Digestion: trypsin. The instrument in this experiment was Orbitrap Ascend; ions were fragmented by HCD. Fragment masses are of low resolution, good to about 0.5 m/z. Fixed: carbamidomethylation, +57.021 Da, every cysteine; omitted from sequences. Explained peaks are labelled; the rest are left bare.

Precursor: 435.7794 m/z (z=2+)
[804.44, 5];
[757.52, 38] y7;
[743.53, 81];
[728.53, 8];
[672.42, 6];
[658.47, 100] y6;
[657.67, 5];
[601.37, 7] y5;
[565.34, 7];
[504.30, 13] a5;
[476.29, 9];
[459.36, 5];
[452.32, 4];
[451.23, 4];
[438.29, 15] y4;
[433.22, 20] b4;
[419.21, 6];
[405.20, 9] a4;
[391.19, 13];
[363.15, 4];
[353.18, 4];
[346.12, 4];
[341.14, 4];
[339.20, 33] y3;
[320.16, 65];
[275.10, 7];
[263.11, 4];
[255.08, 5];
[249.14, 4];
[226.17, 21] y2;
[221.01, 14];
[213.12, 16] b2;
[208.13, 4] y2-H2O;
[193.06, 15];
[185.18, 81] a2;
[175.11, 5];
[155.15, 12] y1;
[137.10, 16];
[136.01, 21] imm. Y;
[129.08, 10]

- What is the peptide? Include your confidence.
  1. IVGYVLAK(+8) (99%)

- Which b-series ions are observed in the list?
  b2 and b4.